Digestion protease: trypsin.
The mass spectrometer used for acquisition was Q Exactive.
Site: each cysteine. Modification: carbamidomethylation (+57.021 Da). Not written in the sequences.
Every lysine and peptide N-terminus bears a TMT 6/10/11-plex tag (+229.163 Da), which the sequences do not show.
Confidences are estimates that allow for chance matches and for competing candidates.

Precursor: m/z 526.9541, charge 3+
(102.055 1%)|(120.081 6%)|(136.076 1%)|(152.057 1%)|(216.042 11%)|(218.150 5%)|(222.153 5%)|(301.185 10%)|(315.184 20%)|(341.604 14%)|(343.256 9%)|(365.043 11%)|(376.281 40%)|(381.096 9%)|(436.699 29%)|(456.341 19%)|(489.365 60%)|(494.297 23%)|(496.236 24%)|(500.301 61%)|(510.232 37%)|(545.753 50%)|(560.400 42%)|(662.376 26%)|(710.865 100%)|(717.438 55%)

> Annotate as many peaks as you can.
376.281 y1+ +K, 489.365 y2+ +I, 560.400 y3+ +A, 222.153 b2++ +GR, 315.184 b4++ +GE, 436.699 b5++ +Y(ph), 510.232 b6++ +F, 545.753 b7++ +A, 494.297 precursor-H3PO4+++, 102.055 Imm-E, 120.081 Imm-F, 136.076 Imm-Y, 216.042 Imm-Y(ph)

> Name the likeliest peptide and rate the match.
GRGEY(ph)FAIK [99%]

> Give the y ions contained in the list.
y1, y2 and y3.